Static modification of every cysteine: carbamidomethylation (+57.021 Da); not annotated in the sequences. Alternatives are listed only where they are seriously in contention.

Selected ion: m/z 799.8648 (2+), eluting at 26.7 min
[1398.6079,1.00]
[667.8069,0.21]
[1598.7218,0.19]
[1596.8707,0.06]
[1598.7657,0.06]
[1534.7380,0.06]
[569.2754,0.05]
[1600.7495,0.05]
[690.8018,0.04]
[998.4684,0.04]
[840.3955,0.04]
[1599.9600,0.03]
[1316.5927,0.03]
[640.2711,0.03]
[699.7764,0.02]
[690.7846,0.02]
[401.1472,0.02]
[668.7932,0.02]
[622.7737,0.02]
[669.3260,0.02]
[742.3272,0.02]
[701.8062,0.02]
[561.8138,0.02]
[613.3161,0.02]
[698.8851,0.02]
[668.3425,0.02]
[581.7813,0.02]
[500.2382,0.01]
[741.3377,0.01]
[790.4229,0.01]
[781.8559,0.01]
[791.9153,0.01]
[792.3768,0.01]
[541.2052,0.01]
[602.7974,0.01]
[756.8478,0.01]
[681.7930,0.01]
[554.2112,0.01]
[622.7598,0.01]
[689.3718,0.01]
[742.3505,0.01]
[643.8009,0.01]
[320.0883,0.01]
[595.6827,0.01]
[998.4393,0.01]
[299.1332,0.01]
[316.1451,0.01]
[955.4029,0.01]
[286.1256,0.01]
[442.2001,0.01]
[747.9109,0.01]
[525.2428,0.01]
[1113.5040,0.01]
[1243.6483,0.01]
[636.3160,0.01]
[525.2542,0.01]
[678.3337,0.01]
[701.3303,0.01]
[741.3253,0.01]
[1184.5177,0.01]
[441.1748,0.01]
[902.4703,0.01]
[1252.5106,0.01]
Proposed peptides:
  SIPGMDGTVGDM[+15.9949]M[+15.9949]KK	0.99
Modifications: oxidation on M12 and oxidation on M13
Formula: C64H111N17O24S3
Theoretical neutral mass: 1597.7150 Da
Matched intensity: 57%
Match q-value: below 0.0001
Stretches of unproven order: S1-I2, P3-G4, G7-T8, G10-D11, M12-K15
Ion assignments:
mz,ion
1398.6079,y(13)
1598.7218,p
569.2754,y(4)
690.8018,y(13)-18^2
998.4684,y(9)
840.3955,y(7)
640.2711,b(7)-18
401.1472,internal PGMD
622.7737,y(11)^2
1113.5040,y(10)
741.3253,y(6)

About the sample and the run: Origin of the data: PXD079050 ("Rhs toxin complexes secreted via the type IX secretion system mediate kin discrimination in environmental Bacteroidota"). Sample: Chryseobacterium nematophagum. Digestion was done with trypsin. Acquisition instrument: timsTOF HT.